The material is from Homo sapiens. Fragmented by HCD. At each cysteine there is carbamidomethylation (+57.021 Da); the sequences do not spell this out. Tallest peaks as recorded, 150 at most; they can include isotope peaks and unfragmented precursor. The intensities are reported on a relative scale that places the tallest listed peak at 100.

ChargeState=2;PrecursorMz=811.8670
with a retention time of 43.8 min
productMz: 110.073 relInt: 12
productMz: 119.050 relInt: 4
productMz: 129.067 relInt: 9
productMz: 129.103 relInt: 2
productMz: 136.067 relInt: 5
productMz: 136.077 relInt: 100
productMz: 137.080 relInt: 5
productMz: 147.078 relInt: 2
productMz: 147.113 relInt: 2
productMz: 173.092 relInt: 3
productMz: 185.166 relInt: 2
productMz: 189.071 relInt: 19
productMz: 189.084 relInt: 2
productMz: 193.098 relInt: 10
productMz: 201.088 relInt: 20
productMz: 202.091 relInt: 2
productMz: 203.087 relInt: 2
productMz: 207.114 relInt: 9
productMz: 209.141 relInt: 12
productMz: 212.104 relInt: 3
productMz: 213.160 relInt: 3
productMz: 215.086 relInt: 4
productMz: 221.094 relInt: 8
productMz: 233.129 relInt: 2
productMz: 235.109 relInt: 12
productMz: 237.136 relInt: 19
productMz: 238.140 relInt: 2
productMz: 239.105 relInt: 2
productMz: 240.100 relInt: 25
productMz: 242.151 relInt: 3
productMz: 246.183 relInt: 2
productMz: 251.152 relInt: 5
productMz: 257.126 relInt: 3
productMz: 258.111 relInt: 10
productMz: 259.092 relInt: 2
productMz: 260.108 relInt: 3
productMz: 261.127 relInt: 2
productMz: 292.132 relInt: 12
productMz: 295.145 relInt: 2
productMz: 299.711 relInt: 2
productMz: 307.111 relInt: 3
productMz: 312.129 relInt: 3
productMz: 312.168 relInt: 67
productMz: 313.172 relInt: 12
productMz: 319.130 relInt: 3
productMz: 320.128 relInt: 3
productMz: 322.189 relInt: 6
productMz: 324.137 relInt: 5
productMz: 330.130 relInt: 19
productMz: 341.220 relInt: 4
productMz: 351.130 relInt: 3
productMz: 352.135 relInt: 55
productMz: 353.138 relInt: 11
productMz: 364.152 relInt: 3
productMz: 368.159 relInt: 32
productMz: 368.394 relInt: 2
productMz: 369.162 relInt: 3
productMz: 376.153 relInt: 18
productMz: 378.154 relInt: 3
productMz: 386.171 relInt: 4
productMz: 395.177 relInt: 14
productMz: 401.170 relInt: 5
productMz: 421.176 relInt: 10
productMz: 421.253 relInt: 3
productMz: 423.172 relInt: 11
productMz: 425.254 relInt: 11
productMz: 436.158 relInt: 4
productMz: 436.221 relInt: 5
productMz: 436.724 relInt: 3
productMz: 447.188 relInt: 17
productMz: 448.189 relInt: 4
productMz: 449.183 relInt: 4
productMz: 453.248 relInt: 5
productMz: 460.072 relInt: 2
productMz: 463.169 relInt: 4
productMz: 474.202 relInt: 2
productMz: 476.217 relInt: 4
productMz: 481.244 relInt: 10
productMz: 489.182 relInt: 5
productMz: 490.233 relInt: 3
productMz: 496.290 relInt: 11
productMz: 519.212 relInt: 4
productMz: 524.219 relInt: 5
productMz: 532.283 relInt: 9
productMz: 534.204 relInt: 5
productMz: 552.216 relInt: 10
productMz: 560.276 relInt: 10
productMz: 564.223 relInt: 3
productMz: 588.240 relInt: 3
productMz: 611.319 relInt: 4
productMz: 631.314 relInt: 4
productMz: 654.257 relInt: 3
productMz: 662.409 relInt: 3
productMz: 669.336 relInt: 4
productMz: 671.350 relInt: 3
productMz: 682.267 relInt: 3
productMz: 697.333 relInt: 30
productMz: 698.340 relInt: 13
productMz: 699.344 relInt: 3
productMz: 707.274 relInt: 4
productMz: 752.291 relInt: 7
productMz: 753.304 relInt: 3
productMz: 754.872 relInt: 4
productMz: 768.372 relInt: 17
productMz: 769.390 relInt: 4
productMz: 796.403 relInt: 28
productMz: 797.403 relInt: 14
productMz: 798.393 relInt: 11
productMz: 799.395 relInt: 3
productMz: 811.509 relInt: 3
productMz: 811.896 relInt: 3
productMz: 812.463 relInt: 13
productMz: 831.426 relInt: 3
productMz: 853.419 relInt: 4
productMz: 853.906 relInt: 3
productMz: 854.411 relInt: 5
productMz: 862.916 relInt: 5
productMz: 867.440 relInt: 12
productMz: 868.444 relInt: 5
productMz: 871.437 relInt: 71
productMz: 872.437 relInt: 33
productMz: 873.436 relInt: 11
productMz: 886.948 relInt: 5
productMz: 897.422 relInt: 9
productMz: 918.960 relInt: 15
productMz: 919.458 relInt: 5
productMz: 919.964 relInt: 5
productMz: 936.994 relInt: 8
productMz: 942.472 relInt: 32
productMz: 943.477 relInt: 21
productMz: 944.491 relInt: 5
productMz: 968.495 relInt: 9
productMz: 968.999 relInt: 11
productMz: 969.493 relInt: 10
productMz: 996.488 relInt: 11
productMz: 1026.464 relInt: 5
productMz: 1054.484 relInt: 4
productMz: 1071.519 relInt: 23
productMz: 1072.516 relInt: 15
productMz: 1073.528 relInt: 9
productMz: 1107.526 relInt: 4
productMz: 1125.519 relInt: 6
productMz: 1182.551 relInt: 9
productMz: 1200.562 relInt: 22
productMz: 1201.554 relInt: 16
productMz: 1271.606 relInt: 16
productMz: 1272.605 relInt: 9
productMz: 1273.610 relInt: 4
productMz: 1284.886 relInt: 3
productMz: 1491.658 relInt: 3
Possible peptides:
- MGYAEEAPYDAIHVG, high
Calculated mass: 1621.7083 Da
Mass error: +6.9 ppm
Cleavages seen: 10 of 14
From protein: Protein-L-isoaspartate(D-aspartate) O-methyltransferase (PCMT1, P22061)
Residues: 145-159
Species: Homo sapiens
Stretches of unproven order: M1-G2, P8-Y9, H13-G15
Interpreted peaks: H immonium (110.07); Y immonium (136.08); Y immonium M+1 (137.08); internal AE-CO (173.09); b2 (189.07); internal GY-CO (193.10); internal AE (201.09); internal AE M+1 (202.09); internal YA-CO (207.11); internal HV-CO (209.14); internal GY (221.09); internal PY-CO (233.13); internal YA (235.11); internal HV (237.14); internal HV M+1 (238.14); internal IH (251.15); internal EE (259.09); internal PY (261.13); internal GYA (292.13); y3 (312.17); y3 M+1 (313.17); internal AIH (322.19); a3 (324.14); internal AEE (330.13); b3 (352.14); b3 M+1 (353.14); internal YAE (364.15); internal PYD (376.15); a4 (395.18); internal AEEA (401.17); internal GYAE (421.18); b4 (423.17); y4 (425.25); y8²⁺ (436.22); y8²⁺ M+1 (436.72); internal APYD (447.19); internal APYD M+1 (448.19); y5 (496.29); a5 (524.22); b5-H2O (534.20); b5 (552.22); internal PYDAI (560.28); y6 (611.32); internal PYDAIH (697.33); internal PYDAIH M+1 (698.34); internal PYDAIH M+2 (699.34); b7 (752.29); y8-H2O (853.42); y8 (871.44); y8 M+1 (872.44); y8 M+2 (873.44); y9 (942.47); y9 M+1 (943.48); y10 (1071.52); y10 M+1 (1072.52); y10 M+2 (1073.53); y11-H2O (1182.55); y11 (1200.56); y12 (1271.61); y12 M+1 (1272.61); y12 M+2 (1273.61)